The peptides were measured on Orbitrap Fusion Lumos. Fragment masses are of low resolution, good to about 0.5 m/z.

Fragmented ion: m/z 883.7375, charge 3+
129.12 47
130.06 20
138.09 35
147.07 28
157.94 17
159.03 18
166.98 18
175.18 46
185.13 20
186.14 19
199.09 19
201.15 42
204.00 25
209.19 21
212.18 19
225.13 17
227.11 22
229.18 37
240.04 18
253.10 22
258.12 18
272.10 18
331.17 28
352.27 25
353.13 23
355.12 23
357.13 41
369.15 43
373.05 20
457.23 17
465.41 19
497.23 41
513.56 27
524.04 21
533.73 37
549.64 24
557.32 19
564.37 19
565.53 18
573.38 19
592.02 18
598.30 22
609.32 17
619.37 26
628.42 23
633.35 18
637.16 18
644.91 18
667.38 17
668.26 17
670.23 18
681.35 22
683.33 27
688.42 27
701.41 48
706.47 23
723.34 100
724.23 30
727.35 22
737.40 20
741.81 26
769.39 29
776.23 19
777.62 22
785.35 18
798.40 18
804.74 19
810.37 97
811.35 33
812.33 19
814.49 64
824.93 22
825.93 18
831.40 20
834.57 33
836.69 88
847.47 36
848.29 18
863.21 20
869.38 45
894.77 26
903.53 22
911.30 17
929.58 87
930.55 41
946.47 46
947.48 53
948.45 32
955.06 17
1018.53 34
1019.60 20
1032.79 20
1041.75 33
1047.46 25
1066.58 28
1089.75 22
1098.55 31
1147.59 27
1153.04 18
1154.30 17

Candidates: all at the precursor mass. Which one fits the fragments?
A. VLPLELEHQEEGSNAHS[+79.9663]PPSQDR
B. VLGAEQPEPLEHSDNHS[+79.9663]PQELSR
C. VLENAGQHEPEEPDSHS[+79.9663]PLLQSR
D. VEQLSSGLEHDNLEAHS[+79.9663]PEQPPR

Candidate D, VEQLSSGLEHDNLEAHS[+79.9663]PEQPPR. b and y ion matches: 3 for A, 4 for B, 6 for C and 19 for D.

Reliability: 98%
Fragment ions: y1 +R at 175.18, y2 +P at 272.10, y3 +P at 369.15, y4 +Q at 497.23, y6 +PE at 723.34, y9 +AHS[+79.9663] at 1098.55, y13++ at 785.35, b2 +VE at 229.18, b3 +Q at 357.13, b5 +LS at 557.32, b7 +SG at 701.41, b8 +L at 814.49, b11++ +EHD at 598.30, y5-NH3 at 609.32, y8-H3PO4 at 929.58, y19-H3PO4++ at 1041.75, b7-H2O at 683.33, a2 at 201.15, y6 13C at 724.23, y8-H3PO4 13C at 930.55